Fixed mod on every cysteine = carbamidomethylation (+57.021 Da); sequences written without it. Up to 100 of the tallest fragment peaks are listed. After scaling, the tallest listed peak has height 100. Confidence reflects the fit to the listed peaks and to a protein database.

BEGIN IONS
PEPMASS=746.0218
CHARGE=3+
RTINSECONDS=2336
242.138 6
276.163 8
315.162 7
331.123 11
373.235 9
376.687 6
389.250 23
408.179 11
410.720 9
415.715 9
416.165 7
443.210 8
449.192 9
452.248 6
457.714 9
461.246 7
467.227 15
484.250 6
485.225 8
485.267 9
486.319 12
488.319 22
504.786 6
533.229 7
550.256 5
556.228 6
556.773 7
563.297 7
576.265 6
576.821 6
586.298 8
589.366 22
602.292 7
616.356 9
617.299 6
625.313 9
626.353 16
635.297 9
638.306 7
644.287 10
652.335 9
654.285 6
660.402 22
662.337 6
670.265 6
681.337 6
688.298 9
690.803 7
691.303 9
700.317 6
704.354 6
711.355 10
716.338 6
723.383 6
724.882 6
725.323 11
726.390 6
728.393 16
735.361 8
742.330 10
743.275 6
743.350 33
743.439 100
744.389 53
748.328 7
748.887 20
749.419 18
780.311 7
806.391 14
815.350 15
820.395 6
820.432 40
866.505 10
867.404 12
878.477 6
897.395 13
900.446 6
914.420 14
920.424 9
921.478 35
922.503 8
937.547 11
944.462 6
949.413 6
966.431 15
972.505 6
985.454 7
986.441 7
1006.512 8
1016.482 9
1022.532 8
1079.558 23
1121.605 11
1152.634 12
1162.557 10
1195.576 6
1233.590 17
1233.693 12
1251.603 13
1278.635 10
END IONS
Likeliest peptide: QVANATN[Deamidated]DVAGDGTTCATVLTR [leaning]; alternatively QVAN[Deamidated]ATNDVAGDGTTCATVLTR [doubtful]
The fragments leave the site open.
Observed mass: 2235.044 Da
Peak annotations for the first candidate: 820.432 is y7 | 921.478 is y8 | 1079.558 is y10 | 389.250 is y3 | 660.402 is y6 | 488.319 is y4 | 589.366 is y5 | 1233.590 is y12-H2O | 815.350 is b8 | 467.227 is b5-NH3 | 914.420 is b9 | 897.395 is b9-NH3 | 1251.603 is y12 | 331.123 is GDGT internal | 711.355 is y14++ | 410.720 is y7++ | 276.163 is y2 | 1022.532 is y9 | 985.454 is b10 | 461.246 is y8++ | 700.317 is b7 | 617.299 is y12-H2O++ | 484.250 is b5

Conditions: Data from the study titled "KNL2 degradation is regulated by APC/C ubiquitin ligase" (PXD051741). The sample material stems from Arabidopsis thaliana. Digest: trypsin. Instrument = maXis.